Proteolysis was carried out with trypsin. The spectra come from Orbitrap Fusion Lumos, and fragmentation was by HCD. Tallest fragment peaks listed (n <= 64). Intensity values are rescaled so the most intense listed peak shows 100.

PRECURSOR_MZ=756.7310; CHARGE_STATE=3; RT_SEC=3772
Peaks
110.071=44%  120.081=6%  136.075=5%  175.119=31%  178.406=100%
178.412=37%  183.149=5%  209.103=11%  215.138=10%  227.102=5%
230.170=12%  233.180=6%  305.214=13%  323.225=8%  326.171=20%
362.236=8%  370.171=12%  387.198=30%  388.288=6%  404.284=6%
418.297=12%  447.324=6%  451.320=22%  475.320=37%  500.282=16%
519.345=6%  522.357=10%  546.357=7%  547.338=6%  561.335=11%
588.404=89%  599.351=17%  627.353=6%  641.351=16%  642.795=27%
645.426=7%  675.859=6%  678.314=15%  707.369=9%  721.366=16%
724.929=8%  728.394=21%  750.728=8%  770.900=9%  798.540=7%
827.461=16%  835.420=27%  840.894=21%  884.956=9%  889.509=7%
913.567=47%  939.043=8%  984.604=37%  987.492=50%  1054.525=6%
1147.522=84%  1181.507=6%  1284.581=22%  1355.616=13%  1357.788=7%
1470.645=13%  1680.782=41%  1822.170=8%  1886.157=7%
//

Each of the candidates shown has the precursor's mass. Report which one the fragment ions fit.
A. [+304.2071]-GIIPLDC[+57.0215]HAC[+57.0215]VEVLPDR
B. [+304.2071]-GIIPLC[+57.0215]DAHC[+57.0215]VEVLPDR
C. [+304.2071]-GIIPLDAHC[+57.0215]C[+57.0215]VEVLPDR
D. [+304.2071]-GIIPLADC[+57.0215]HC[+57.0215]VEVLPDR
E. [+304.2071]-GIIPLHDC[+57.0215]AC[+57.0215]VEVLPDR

The answer is [+304.2071]-GIIPLDAHC[+57.0215]C[+57.0215]VEVLPDR, option C. Per candidate, the matched b and y ions number 22 for A, 19 for B, 27 for C, 22 for D and 19 for E.

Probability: 0.99
Peaks accounted for:
mz,ion
175.119,y1+
387.198,y3+
500.282,y4+
599.351,y5+
728.394,y6+
827.461,y7+
987.492,y8+
1147.522,y9+
1284.581,y10+
642.795,y10++
1355.616,y11+
678.314,y11++
1470.645,y12+
1680.782,y14+
840.894,y14++
362.236,b1+
475.320,b2+
588.404,b3+
798.540,b5+
913.567,b6+
984.604,b7+
561.335,b8++
641.351,b9++
721.366,b10++
770.900,b11++
835.420,b12++
884.956,b13++
370.171,y3-NH3+
447.324,a2+
750.728,precursor-H2O+++
209.103,int(AH)
326.171,int(PLD)
110.071,Imm-H
305.214,cleaved tag